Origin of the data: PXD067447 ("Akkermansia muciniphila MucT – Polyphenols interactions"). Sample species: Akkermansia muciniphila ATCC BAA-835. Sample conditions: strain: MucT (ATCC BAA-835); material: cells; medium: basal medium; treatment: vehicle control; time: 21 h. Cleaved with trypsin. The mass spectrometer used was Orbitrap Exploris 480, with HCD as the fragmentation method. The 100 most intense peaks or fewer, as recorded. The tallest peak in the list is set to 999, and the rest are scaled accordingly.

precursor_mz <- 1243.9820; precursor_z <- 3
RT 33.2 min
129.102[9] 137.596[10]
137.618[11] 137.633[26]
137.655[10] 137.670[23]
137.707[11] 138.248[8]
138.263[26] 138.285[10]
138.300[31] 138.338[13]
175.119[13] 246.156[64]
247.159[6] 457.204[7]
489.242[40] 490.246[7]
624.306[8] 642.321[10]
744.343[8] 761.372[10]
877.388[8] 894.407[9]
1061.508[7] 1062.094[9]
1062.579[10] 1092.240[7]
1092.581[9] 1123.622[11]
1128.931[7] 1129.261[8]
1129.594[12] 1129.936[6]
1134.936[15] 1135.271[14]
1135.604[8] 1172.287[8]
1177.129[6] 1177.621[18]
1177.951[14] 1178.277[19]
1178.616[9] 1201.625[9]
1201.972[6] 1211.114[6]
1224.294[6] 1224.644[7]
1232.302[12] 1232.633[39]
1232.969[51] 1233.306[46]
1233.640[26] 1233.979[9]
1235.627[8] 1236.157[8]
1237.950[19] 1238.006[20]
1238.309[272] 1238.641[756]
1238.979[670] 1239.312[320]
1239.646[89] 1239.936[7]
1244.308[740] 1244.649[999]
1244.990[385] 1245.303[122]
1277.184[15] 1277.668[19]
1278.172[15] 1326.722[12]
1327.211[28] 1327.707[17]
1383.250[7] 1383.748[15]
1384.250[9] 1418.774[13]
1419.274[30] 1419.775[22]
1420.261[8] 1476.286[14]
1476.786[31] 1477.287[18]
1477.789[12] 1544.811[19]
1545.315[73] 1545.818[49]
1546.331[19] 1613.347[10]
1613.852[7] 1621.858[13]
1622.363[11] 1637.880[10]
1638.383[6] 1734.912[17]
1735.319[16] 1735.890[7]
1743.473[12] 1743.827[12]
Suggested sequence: QAEQGKHDAIVAETEQLVVNNAALRQLKADQDAR (prob. 90%)
PTMs: none | Chemical formula: C156H261N51O55 | Intensity explained: 43% | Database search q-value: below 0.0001 | Protein: Uncharacterized protein (Amuc_1229, B2URG9) | Position in protein: 140-173 | Organism: Akkermansia muciniphila | Order not shown by the fragments: Q1-A2, E3-Q4, G5-K6, A12-E13, T14-E15, Q16-D30, Q31-D32
Interpreted peaks: 175.119: y1+ | 246.156: y2+ | 247.159: y2+ 13C | 457.204: b4+ | 489.242: y4+ | 490.246: y4+ 13C | 624.306: b6-H2O+ | 642.321: b6+ | 761.372: b7-H2O+ | 877.388: b8-NH3+ | 894.407: b8+ | 1061.508: b10-NH3+ | 1062.094: y19++ | 1177.129: y21++ | 1177.621: y32+++ | 1177.951: y32+++ 13C | 1178.277: y32+++ 13C2 | 1178.616: y32+++ 13C3 | 1238.309: precursor-NH3+++ | 1238.641: precursor-NH3+++ 13C | 1238.979: precursor-NH3+++ 13C2 | 1239.312: precursor-NH3+++ 13C3 | 1277.184: y23++ | 1326.722: y24++ | 1383.250: y25++ | 1383.748: y25++ 13C | 1384.250: y25++ 13C2 | 1418.774: y26++ | 1419.274: y26++ 13C | 1419.775: y26++ 13C2 | 1476.286: y27++ | 1476.786: y27++ 13C | 1477.287: y27++ 13C2 | 1477.789: y27++ 13C3 | 1544.811: y28++